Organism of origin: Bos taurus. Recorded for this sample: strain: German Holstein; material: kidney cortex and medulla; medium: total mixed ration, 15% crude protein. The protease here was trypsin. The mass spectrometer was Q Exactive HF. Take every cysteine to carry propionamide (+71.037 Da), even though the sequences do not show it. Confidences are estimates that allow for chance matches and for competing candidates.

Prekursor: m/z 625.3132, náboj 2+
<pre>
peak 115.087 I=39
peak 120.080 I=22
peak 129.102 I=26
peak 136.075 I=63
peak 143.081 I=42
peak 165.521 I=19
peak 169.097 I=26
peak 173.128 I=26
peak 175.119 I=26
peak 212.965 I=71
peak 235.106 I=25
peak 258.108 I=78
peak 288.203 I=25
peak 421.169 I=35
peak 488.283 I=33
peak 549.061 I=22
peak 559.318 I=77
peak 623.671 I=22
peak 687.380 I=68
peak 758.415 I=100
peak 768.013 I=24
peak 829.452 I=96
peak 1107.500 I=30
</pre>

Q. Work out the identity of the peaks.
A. y1 175.119, y2 288.203, y4 488.283, y5 559.318, y6 687.380, y7 758.415, y8 829.452, b2 143.081, b3 258.108, b4 421.169, a2 115.087, internal YA 235.106, imm Y 136.075

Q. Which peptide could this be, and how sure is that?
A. AADYAAQAAQ(deam)LR
Probability: 0.98
Other possibilities: none